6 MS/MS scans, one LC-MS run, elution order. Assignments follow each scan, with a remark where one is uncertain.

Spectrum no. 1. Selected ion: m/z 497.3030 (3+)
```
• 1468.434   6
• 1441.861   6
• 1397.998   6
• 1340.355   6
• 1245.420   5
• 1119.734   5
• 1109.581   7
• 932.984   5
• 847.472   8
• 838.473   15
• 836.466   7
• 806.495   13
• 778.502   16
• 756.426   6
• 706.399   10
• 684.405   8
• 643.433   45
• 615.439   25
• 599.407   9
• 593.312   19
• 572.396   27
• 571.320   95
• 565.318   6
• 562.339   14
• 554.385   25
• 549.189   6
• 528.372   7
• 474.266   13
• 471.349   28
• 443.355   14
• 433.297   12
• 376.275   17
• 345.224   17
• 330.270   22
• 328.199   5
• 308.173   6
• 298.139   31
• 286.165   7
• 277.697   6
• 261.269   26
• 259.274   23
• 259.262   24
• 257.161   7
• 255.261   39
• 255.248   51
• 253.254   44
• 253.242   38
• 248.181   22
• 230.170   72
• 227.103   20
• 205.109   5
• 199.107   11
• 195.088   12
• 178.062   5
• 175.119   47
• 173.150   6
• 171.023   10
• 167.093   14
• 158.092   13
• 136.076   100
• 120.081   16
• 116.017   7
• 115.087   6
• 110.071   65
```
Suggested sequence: K(+229.16)ITAYIPEAVR [confident]
PTMs: a TMT 6/10/11-plex tag on K1 | Intensity explained: 51% | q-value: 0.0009 | From protein: Vitellogenin (MGAL_10B083961, A0A8B6F3S5) | Position in protein: 617-627 | Order taken from the database: K1-I2, A9-V10
Peak labels:
```
• 1468.434   6 = ?
• 1441.861   6 = ?
• 1397.998   6 = ?
• 1340.355   6 = ?
• 1245.420   5 = ?
• 1119.734   5 = ?
• 1109.581   7 = ?
• 932.984   5 = ?
• 847.472   8 = y7
• 838.473   15 = ?
• 836.466   7 = ?
• 806.495   13 = b5
• 778.502   16 = a5
• 756.426   6 = ?
• 706.399   10 = ?
• 684.405   8 = y6
• 643.433   45 = b4
• 615.439   25 = a4
• 599.407   9 = ?
• 593.312   19 = ?
• 572.396   27 = b3
• 571.320   95 = y5
• 565.318   6 = ?
• 562.339   14 = ?
• 554.385   25 = b3-18
• 549.189   6 = ?
• 528.372   7 = ?
• 474.266   13 = y4
• 471.349   28 = b2
• 443.355   14 = a2
• 433.297   12 = ?
• 376.275   17 = ?
• 345.224   17 = y3
• 330.270   22 = a1
• 328.199   5 = y3-17
• 308.173   6 = ?
• 298.139   31 = internal PEA
• 286.165   7 = y5^2
• 277.697   6 = b3-18^2
• 261.269   26 = ?
• 259.274   23 = ?
• 259.262   24 = ?
• 257.161   7 = y2-17
• 255.261   39 = ?
• 255.248   51 = ?
• 253.254   44 = ?
• 253.242   38 = ?
• 248.181   22 = ?
• 230.170   72 = intact tag
• 227.103   20 = ?
• 205.109   5 = ?
• 199.107   11 = ?
• 195.088   12 = ?
• 178.062   5 = ?
• 175.119   47 = y1
• 173.150   6 = ?
• 171.023   10 = ?
• 167.093   14 = ?
• 158.092   13 = y1-17
• 136.076   100 = imm. Y
• 120.081   16 = ?
• 116.017   7 = ?
• 115.087   6 = ?
• 110.071   65 = ?
```

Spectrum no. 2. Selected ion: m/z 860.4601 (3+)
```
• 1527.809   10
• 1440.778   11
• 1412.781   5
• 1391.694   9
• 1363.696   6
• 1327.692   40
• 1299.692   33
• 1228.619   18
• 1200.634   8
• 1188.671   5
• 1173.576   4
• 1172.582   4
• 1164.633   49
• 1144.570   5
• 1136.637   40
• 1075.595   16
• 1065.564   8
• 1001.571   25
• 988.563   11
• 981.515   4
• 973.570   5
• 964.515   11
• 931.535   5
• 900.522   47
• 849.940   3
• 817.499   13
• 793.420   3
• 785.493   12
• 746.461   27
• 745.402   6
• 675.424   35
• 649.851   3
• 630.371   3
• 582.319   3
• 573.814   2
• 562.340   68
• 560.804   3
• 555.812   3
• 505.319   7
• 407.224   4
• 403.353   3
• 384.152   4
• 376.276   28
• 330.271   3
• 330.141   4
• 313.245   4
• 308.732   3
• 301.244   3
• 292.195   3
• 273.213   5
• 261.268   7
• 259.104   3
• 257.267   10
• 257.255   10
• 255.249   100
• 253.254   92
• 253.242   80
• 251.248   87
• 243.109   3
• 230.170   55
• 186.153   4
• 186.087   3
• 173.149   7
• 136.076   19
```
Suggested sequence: (+229.16)-M(+15.99)K(+229.16)DDTYYLSGNAAIGEK(+229.16) [leaning]
Peak labels:
```
• 1527.809   10 = b9-64
• 1440.778   11 = b8-64
• 1412.781   5 = ?
• 1391.694   9 = b7
• 1363.696   6 = a7
• 1327.692   40 = b7-64
• 1299.692   33 = ?
• 1228.619   18 = b6
• 1200.634   8 = a6
• 1188.671   5 = y10
• 1173.576   4 = ?
• 1172.582   4 = ?
• 1164.633   49 = b6-64
• 1144.570   5 = ?
• 1136.637   40 = ?
• 1075.595   16 = y9
• 1065.564   8 = b5
• 1001.571   25 = b5-64
• 988.563   11 = y8
• 981.515   4 = ?
• 973.570   5 = ?
• 964.515   11 = b4
• 931.535   5 = y7
• 900.522   47 = b4-64
• 849.940   3 = ?
• 817.499   13 = y6
• 793.420   3 = ?
• 785.493   12 = b3-64
• 746.461   27 = y5
• 745.402   6 = ?
• 675.424   35 = y4
• 649.851   3 = ?
• 630.371   3 = ?
• 582.319   3 = ?
• 573.814   2 = ?
• 562.340   68 = y3
• 560.804   3 = ?
• 555.812   3 = ?
• 505.319   7 = y2
• 407.224   4 = ?
• 403.353   3 = ?
• 384.152   4 = ?
• 376.276   28 = y1
• 330.271   3 = ?
• 330.141   4 = internal SGNA
• 313.245   4 = ?
• 308.732   3 = ?
• 301.244   3 = ?
• 292.195   3 = ?
• 273.213   5 = ?
• 261.268   7 = ?
• 259.104   3 = internal SGN
• 257.267   10 = ?
• 257.255   10 = ?
• 255.249   100 = ?
• 253.254   92 = ?
• 253.242   80 = ?
• 251.248   87 = ?
• 243.109   3 = internal GNA
• 230.170   55 = intact tag
• 186.153   4 = ?
• 186.087   3 = ?
• 173.149   7 = ?
• 136.076   19 = imm. Y
```

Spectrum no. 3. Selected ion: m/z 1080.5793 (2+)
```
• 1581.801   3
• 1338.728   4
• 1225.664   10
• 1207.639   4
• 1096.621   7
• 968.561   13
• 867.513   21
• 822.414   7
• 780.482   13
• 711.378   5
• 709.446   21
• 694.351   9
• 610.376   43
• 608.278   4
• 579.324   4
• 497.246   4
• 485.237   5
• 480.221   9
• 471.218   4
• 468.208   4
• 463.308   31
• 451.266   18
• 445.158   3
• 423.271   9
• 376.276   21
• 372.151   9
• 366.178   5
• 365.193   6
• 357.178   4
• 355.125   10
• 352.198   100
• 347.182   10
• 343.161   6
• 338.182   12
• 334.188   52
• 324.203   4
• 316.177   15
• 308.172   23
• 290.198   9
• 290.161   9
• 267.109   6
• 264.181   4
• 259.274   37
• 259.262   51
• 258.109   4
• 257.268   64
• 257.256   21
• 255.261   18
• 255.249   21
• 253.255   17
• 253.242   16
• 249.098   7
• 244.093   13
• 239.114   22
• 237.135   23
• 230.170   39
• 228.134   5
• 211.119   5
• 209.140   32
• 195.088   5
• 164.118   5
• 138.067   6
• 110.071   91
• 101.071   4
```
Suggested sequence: LTHVQDQLEQTSAVFSK(+229.16) [confident]
PTMs: a TMT 6/10/11-plex tag on K17 | Intensity explained: 63% | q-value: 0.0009 | From protein: Vitellogenin (MGAL_10B083961, A0A8B6F3S5) | Position in protein: 538-554 | Order taken from the database: L1-H3
Peak labels:
```
• 1581.801   3 = ?
• 1338.728   4 = ?
• 1225.664   10 = y9
• 1207.639   4 = ?
• 1096.621   7 = y8
• 968.561   13 = y7
• 867.513   21 = y6
• 822.414   7 = b7
• 780.482   13 = y5
• 711.378   5 = ?
• 709.446   21 = y4
• 694.351   9 = b6
• 610.376   43 = y3
• 608.278   4 = ?
• 579.324   4 = b5
• 497.246   4 = ?
• 485.237   5 = internal QDQL
• 480.221   9 = internal HVQD
• 471.218   4 = internal VQDQ
• 468.208   4 = ?
• 463.308   31 = y2
• 451.266   18 = b4
• 445.158   3 = ?
• 423.271   9 = a4
• 376.276   21 = y1
• 372.151   9 = internal QDQ
• 366.178   5 = ?
• 365.193   6 = internal HVQ
• 357.178   4 = internal DQL
• 355.125   10 = ?
• 352.198   100 = b3
• 347.182   10 = ?
• 343.161   6 = internal VQD
• 338.182   12 = internal THV
• 334.188   52 = b3-18
• 324.203   4 = a3
• 316.177   15 = ?
• 308.172   23 = ?
• 290.198   9 = ?
• 290.161   9 = ?
• 267.109   6 = ?
• 264.181   4 = ?
• 259.274   37 = ?
• 259.262   51 = ?
• 258.109   4 = internal EQ
• 257.268   64 = ?
• 257.256   21 = ?
• 255.261   18 = ?
• 255.249   21 = ?
• 253.255   17 = ?
• 253.242   16 = ?
• 249.098   7 = ?
• 244.093   13 = internal QD
• 239.114   22 = internal TH
• 237.135   23 = internal HV
• 230.170   39 = intact tag
• 228.134   5 = internal VQ
• 211.119   5 = internal TH-28
• 209.140   32 = internal HV-28
• 195.088   5 = ?
• 164.118   5 = ?
• 138.067   6 = ?
• 110.071   91 = imm. H
• 101.071   4 = imm. Q
```

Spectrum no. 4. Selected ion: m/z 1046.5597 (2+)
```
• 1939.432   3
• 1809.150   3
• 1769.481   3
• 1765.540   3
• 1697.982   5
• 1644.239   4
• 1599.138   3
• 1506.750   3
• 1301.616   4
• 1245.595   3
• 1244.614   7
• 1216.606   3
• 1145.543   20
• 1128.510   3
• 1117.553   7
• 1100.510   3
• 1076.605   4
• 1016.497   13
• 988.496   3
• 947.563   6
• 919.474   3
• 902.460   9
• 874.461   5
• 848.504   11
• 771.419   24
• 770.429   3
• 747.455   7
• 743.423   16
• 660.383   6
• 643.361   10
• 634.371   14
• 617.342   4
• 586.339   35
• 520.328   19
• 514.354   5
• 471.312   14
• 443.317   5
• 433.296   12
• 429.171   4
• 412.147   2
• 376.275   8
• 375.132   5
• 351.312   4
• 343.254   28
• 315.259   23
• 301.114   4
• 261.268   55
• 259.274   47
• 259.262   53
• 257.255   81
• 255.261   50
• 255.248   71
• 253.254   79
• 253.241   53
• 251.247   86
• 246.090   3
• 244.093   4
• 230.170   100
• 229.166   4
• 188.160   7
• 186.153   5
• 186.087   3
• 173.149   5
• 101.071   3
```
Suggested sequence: (+229.16)-LQN(+0.98)GQMNEVTLNSGK(+229.16) [confident]
PTMs: a TMT 6/10/11-plex tag on the N-terminus, deamidation on N3 and a TMT 6/10/11-plex tag on K15 | Intensity explained: 38% | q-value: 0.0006 | From protein: Hemicentin (MGAL_10B047027, A0A8B6FU41) | Position in protein: 473-487 | Order taken from the database: none
Peak labels:
```
• 1939.432   3 = ?
• 1809.150   3 = ?
• 1769.481   3 = ?
• 1765.540   3 = ?
• 1697.982   5 = ?
• 1644.239   4 = ?
• 1599.138   3 = ?
• 1506.750   3 = ?
• 1301.616   4 = ?
• 1245.595   3 = ?
• 1244.614   7 = b9
• 1216.606   3 = ?
• 1145.543   20 = b8
• 1128.510   3 = b8-17
• 1117.553   7 = a8
• 1100.510   3 = ?
• 1076.605   4 = y8
• 1016.497   13 = b7
• 988.496   3 = ?
• 947.563   6 = y7
• 919.474   3 = ?
• 902.460   9 = b6
• 874.461   5 = a6
• 848.504   11 = y6
• 771.419   24 = b5
• 770.429   3 = ?
• 747.455   7 = y5
• 743.423   16 = a5
• 660.383   6 = ?
• 643.361   10 = b4
• 634.371   14 = y4
• 617.342   4 = y4-17
• 586.339   35 = b3
• 520.328   19 = y3
• 514.354   5 = ?
• 471.312   14 = b2
• 443.317   5 = a2
• 433.296   12 = y2
• 429.171   4 = internal QN(+0.98)GQ
• 412.147   2 = ?
• 376.275   8 = y1
• 375.132   5 = internal MNE
• 351.312   4 = ?
• 343.254   28 = b1
• 315.259   23 = a1
• 301.114   4 = internal QN(+0.98)G
• 261.268   55 = ?
• 259.274   47 = ?
• 259.262   53 = ?
• 257.255   81 = ?
• 255.261   50 = ?
• 255.248   71 = ?
• 253.254   79 = ?
• 253.241   53 = ?
• 251.247   86 = ?
• 246.090   3 = ?
• 244.093   4 = ?
• 230.170   100 = intact tag
• 229.166   4 = ?
• 188.160   7 = ?
• 186.153   5 = ?
• 186.087   3 = ?
• 173.149   5 = ?
• 101.071   3 = imm. Q
```

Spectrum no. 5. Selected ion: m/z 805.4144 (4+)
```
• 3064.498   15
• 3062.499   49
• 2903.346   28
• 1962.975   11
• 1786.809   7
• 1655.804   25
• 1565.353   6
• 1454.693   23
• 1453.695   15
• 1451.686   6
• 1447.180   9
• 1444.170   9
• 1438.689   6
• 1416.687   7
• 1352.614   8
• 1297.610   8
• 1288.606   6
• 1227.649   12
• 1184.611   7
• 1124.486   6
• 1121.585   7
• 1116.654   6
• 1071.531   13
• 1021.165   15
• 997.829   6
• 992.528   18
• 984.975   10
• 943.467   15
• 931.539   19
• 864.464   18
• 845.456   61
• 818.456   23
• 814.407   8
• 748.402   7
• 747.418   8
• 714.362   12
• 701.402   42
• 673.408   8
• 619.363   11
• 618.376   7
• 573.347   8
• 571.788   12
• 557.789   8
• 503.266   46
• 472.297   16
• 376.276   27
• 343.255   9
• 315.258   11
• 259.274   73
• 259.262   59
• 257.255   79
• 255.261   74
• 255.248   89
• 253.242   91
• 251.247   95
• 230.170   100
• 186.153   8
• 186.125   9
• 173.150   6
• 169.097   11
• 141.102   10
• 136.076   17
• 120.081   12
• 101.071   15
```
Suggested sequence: (+229.16)-LETQYQQLPSSEITFSNRPENEK(+229.16) with a sodium ion in place of a proton (+21.982 Da) (unlocalised) [fairly confident]
From protein: Vitellinogen open beta-sheet domain-containing protein (MGAL_10B011716, A0A8B6HL13) | Position in protein: 1271-1293
Peak labels:
```
• 3064.498   15 = ?
• 3062.499   49 = ?
• 2903.346   28 = ?
• 1962.975   11 = ?
• 1786.809   7 = ?
• 1655.804   25 = b12
• 1565.353   6 = ?
• 1454.693   23 = ?
• 1453.695   15 = ?
• 1451.686   6 = ?
• 1447.180   9 = ?
• 1444.170   9 = ?
• 1438.689   6 = y22^2
• 1416.687   7 = ?
• 1352.614   8 = ?
• 1297.610   8 = ?
• 1288.606   6 = ?
• 1227.649   12 = ?
• 1184.611   7 = y8-18
• 1124.486   6 = ?
• 1121.585   7 = ?
• 1116.654   6 = ?
• 1071.531   13 = ?
• 1021.165   15 = ?
• 997.829   6 = ?
• 992.528   18 = b6
• 984.975   10 = y15-17^2
• 943.467   15 = ?
• 931.539   19 = ?
• 864.464   18 = b5
• 845.456   61 = y5
• 818.456   23 = ?
• 814.407   8 = ?
• 748.402   7 = y4
• 747.418   8 = ?
• 714.362   12 = ?
• 701.402   42 = b4
• 673.408   8 = a4
• 619.363   11 = y3
• 618.376   7 = ?
• 573.347   8 = b3
• 571.788   12 = ?
• 557.789   8 = ?
• 503.266   46 = ?
• 472.297   16 = b2
• 376.276   27 = y1
• 343.255   9 = b1
• 315.258   11 = a1
• 259.274   73 = ?
• 259.262   59 = ?
• 257.255   79 = ?
• 255.261   74 = ?
• 255.248   89 = ?
• 253.242   91 = ?
• 251.247   95 = ?
• 230.170   100 = intact tag
• 186.153   8 = ?
• 186.125   9 = ?
• 173.150   6 = ?
• 169.097   11 = ?
• 141.102   10 = ?
• 136.076   17 = imm. Y
• 120.081   12 = imm. F
• 101.071   15 = imm. Q
```

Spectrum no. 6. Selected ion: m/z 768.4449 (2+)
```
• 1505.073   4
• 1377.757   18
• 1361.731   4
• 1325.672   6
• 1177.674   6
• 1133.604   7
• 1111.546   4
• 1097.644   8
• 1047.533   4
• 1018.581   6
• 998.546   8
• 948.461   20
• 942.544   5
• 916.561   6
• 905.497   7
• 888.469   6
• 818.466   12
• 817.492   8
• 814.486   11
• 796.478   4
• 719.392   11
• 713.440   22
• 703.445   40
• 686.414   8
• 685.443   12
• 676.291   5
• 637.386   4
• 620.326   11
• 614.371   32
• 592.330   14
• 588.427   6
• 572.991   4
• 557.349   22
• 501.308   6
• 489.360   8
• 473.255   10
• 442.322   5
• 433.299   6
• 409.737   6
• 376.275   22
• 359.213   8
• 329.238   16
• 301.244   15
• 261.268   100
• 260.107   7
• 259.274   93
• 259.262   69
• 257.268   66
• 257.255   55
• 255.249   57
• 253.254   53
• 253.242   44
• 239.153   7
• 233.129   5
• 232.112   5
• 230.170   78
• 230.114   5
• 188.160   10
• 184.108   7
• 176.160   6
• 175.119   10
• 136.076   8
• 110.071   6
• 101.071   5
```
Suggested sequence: (+229.16)-ENFVNDVIK(+229.16) [leaning]
Peak labels:
```
• 1505.073   4 = ?
• 1377.757   18 = ?
• 1361.731   4 = ?
• 1325.672   6 = ?
• 1177.674   6 = y8
• 1133.604   7 = ?
• 1111.546   4 = ?
• 1097.644   8 = ?
• 1047.533   4 = b7
• 1018.581   6 = ?
• 998.546   8 = ?
• 948.461   20 = b6
• 942.544   5 = ?
• 916.561   6 = y6
• 905.497   7 = ?
• 888.469   6 = ?
• 818.466   12 = ?
• 817.492   8 = y5
• 814.486   11 = ?
• 796.478   4 = ?
• 719.392   11 = b4
• 713.440   22 = ?
• 703.445   40 = ?
• 686.414   8 = ?
• 685.443   12 = y4-18
• 676.291   5 = ?
• 637.386   4 = ?
• 620.326   11 = b3
• 614.371   32 = ?
• 592.330   14 = a3
• 588.427   6 = y3
• 572.991   4 = ?
• 557.349   22 = ?
• 501.308   6 = ?
• 489.360   8 = y2
• 473.255   10 = b2
• 442.322   5 = ?
• 433.299   6 = ?
• 409.737   6 = ?
• 376.275   22 = y1
• 359.213   8 = b1
• 329.238   16 = ?
• 301.244   15 = ?
• 261.268   100 = ?
• 260.107   7 = ?
• 259.274   93 = ?
• 259.262   69 = ?
• 257.268   66 = ?
• 257.255   55 = ?
• 255.249   57 = ?
• 253.254   53 = ?
• 253.242   44 = ?
• 239.153   7 = ?
• 233.129   5 = ?
• 232.112   5 = ?
• 230.170   78 = intact tag
• 230.114   5 = ?
• 188.160   10 = ?
• 184.108   7 = ?
• 176.160   6 = ?
• 175.119   10 = ?
• 136.076   8 = ?
• 110.071   6 = ?
• 101.071   5 = ?
```

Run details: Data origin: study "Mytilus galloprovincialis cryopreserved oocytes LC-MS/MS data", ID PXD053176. Sample origin: Mytilus galloprovincialis. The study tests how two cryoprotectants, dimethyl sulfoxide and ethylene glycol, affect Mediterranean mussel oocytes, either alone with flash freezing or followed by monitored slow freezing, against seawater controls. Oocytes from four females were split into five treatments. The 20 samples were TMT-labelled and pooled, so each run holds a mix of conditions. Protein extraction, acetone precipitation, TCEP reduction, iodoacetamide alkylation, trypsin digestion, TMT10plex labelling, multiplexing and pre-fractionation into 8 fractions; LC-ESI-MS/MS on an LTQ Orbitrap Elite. Sample details: material: oocytes; multiplexed conditions: seawater control, DMSO 1.5 M, ethylene glycol 1.5 M, each cryoprotectant with flash freezing or monitored slow freezing; fraction: 4. Protein cleavage by trypsin. The peptides were measured on LTQ Orbitrap Elite.